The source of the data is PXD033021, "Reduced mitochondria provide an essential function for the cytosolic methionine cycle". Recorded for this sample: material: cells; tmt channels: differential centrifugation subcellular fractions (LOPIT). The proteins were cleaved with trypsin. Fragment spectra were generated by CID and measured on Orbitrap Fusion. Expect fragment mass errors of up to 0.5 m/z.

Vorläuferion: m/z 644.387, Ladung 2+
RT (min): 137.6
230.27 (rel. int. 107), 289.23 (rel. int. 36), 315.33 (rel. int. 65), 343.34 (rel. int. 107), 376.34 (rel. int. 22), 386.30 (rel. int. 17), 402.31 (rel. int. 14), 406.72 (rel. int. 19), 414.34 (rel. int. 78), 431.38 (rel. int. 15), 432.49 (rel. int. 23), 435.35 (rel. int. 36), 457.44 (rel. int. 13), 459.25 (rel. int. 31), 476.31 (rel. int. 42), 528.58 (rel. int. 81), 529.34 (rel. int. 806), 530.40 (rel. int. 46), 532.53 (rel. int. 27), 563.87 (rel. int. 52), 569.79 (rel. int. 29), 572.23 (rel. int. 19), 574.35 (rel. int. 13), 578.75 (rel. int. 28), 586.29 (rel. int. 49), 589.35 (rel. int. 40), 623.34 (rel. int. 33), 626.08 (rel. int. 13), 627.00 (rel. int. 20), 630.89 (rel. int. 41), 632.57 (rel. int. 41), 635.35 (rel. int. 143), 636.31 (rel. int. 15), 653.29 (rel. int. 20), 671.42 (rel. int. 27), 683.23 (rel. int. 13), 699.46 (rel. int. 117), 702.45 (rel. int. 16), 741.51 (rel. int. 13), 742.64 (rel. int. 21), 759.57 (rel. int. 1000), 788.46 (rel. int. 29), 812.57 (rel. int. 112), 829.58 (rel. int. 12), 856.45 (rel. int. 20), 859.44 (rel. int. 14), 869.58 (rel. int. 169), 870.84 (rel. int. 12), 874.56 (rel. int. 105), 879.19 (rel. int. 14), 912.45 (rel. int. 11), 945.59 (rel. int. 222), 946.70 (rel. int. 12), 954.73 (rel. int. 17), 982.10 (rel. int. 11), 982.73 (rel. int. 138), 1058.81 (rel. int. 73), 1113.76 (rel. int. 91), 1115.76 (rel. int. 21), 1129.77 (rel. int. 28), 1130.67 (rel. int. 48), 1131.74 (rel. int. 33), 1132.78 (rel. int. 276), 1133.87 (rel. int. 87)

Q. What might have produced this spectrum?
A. [TMT6plex]-LADGLLGLMR
ID confidence: very high, 99%
Other contenders: none

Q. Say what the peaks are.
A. y4+ (476.31); y5+ (589.35); y7+ (759.57); y8+ (874.56); y9+ (945.59); b1+ (343.34); b2+ (414.34); b3+ (529.34); b4+ (586.29); b5+ (699.46); b6+ (812.57); b7+ (869.58); b8+ (982.73); b9+ (1113.76); y2-NH3+ (289.23); y4-NH3+ (459.25); y8-H2O+ (856.45); a1+ (315.33); a5+ (671.42); prec-H2O++ (635.35); b3+ 13C (530.40); y9+ 13C (946.70)

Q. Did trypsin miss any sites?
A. It has none.

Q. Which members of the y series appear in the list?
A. y4, y5, y7, y8 and y9.